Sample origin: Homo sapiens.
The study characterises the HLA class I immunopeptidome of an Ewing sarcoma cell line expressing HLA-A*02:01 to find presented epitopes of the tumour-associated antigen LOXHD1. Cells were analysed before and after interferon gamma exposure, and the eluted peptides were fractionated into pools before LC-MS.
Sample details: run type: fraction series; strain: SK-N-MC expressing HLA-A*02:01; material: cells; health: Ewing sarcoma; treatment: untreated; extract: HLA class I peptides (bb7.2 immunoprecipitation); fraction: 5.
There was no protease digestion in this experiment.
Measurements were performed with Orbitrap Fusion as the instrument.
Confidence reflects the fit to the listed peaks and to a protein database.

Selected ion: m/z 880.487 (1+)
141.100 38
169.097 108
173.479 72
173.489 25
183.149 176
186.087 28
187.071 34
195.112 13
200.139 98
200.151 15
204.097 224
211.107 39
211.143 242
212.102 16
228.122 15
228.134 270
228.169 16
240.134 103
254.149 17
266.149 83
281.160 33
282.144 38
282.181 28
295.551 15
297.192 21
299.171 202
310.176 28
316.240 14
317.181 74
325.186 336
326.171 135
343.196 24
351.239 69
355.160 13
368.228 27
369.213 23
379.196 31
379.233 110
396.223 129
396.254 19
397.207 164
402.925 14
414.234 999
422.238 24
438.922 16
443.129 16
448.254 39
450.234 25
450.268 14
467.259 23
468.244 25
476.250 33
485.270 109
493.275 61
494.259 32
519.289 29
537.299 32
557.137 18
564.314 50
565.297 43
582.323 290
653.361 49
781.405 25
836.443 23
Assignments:
204.097	y(2)+
317.181	y(3)+
414.234	y(4)+
485.270	y(5)+
582.323	y(6)+
653.361	y(7)+
228.134	b(2)+
299.171	b(3)+
396.223	b(4)+
467.259	b(5)+
564.314	b(6)+
186.087	y(2)-H2O+
397.207	y(4)-NH3+
468.244	y(5)-NH3+
565.297	y(6)-NH3+
379.196	b(4)-NH3+
450.234	b(5)-NH3+
200.139	a(2)+
368.228	a(4)+
141.100	internal-AP-CO
169.097	internal-AP
183.149	internal-PL-CO
211.143	internal-PL
240.134	internal-APA
266.149	internal-PAP
282.181	internal-LAP
325.186	internal-PLN
379.233	internal-PAPL
493.275	internal-PAPLN
Leading candidate: NLAPAPLNA (confidence 0.99)
Modified residues: none | Theoretical neutral mass: 879.4814 Da | Matched intensity: 80% | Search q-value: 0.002 | Source protein: Tissue factor pathway inhibitor (TFPI, P10646) | Position in protein: 20-28 | Neutral mass: 879.480 Da | Order not fixed by the main ion series: N1-L2, N8-A9